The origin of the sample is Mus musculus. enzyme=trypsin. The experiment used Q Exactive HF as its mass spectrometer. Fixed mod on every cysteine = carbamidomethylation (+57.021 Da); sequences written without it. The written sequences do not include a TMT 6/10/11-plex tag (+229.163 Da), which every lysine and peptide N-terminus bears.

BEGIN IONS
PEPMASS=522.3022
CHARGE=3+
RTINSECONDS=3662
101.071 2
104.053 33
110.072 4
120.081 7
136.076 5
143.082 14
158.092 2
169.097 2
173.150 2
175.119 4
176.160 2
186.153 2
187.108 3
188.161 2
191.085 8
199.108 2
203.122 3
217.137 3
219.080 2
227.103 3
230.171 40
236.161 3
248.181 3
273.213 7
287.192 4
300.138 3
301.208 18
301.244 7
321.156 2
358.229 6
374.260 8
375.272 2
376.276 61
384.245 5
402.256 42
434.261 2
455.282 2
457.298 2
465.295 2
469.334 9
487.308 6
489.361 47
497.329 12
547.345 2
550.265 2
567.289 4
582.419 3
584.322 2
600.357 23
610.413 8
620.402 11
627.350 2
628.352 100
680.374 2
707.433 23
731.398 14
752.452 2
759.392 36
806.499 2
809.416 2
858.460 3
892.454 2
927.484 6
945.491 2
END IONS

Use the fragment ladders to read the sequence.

Precursor neutral mass is 1563.885 Da (m/z 522.3022, charge state 3+).

Starting from water plus a proton (19.018), the y series reads from the C-terminus:
y1 376.276: +357.258 = K(+229.16)
y2 489.361: +113.085 = L/I
y3 620.402: +131.041 = M
y4 707.433: +87.031 = S
y5 806.499: +99.066 = V
MH+ minus the last y ion: 758.39 = a stretch that the mass alone does not identify

With a proton (1.007) as the starting point, the b ladder from the N-terminus reads:
b1 301.208: +300.201 = A with the terminal +229.16
b2 402.256: +101.048 = T
b4 628.352: +226.096 = possibly E + P
b5 759.392: +131.040 = M
b6 858.460: +99.068 = V
b7 945.491: +87.031 = S
Going from the last b ion to the whole peptide (MH+ minus water): 601.39 = a stretch that the mass alone does not identify

Sequence with mass gaps: AT{226.096}MVSMLK. I and L are not distinguished.

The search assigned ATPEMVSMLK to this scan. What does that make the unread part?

PE accounts for the 226.096 gap (calc. 226.095).
The peptide's calculated mass is 1563.877 Da.

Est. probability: 99%
Matched peaks:
* 104.053 = Imm-M
* 169.097 = int VS-H2O
* 187.108 = int VS
* 191.085 = int SM-CO
* 199.108 = int TP
* 219.080 = int SM
* 227.103 = int PE
* 230.171 = intact tag
* 273.213 = a1
* 301.208 = b1
* 374.260 = a2
* 376.276 = y1
* 384.245 = b2-H2O
* 402.256 = b2
* 489.361 = y2
* 600.357 = a4
* 620.402 = y3
* 628.352 = b4
* 707.433 = y4
* 731.398 = a5
* 759.392 = b5
* 806.499 = y5
* 858.460 = b6
* 927.484 = b7-H2O
* 945.491 = b7